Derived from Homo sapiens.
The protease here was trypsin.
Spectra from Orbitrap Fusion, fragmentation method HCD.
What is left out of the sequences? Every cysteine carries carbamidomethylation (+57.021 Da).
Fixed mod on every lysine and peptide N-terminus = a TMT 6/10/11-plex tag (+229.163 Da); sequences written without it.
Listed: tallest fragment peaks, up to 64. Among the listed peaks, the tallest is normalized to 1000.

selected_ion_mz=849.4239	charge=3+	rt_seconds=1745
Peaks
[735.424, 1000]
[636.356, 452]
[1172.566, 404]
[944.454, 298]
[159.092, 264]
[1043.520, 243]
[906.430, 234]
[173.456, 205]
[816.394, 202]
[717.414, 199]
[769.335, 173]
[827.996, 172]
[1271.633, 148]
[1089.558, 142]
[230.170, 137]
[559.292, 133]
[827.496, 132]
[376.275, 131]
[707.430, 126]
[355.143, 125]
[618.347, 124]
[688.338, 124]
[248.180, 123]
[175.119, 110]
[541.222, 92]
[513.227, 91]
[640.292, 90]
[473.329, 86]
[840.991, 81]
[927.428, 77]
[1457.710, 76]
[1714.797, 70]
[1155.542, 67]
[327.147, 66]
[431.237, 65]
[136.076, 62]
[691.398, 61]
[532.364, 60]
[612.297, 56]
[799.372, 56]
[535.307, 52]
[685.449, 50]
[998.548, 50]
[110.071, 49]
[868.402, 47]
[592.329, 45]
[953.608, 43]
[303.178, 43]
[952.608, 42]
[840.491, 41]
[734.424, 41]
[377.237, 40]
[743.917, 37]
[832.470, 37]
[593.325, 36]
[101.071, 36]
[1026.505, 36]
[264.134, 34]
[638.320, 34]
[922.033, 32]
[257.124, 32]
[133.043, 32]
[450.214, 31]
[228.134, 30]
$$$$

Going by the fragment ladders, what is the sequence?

The neutral mass calculated from the precursor m/z 849.4239 and charge 3+ is 2545.250 Da.

The y ladder begins at 19.018 (water plus a proton) and is read from the C-terminus:
y1 175.119: +156.101 = R
y2 303.178: +128.059 = Q
y3 431.237: +128.059 = Q
y4 559.292: +128.055 = Q
y5 688.338: +129.046 = E
y6 816.394: +128.056 = Q
y7 944.454: +128.060 = Q
y8 1043.520: +99.066 = V
y9 1172.566: +129.046 = E
y10 1271.633: +99.067 = V
y11 1457.710: +186.077 = W
y13 1714.797: +257.087 = a gap consistent with C(+57.02) + P, or E + Q
What remains between the final y ion and the whole peptide (MH+)? 831.46 = a gap of unknown composition

The b ions, taken from the N-terminus, build up from a proton (1.007):
b1 377.237: +376.230 = F with the terminal +229.16
b3 535.307: +158.070 = a gap consistent with A + S, or G + T
b4 636.356: +101.049 = T
b5 735.424: +99.068 = V
b6 832.470: +97.046 = P
b8 1089.558: +257.088 = a gap consistent with C(+57.02) + P, or E + Q

That gives F[158.070 Da]TVP[257.088 Da]WVEVQQEQQQR; these steps do not settle the rest.

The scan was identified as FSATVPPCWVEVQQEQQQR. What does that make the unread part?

- SA: calculated 158.069, observed 158.070
- PC(+57.02): calculated 257.083, observed 257.088
Its calculated mass is 2545.259 Da, and the precursor gives 2545.250.

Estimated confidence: 99%
Explained peaks:
mz,ion
175.119,y1+ +R
303.178,y2+ +Q
431.237,y3+ +Q
559.292,y4+ +Q
688.338,y5+ +E
816.394,y6+ +Q
944.454,y7+ +Q
1043.520,y8+ +V
1172.566,y9+ +E
1271.633,y10+ +V
1457.710,y11+ +W
1714.797,y13+ +PC
906.430,y14++ +P
377.237,b1+ +F
535.307,b3+ +SA
636.356,b4+ +T
735.424,b5+ +V
832.470,b6+ +P
1089.558,b8+ +PC
799.372,y6-NH3+
927.428,y7-NH3+
1026.505,y8-NH3+
1155.542,y9-NH3+
618.347,b4-H2O+
717.414,b5-H2O+
707.430,a5+
228.134,internal VQ
257.124,internal QQ
355.143,internal PPC
541.222,internal PPCW
640.292,internal PPCWV
769.335,internal PPCWVE
101.071,imm Q
133.043,imm C(cam)
159.092,imm W
230.170,intact tag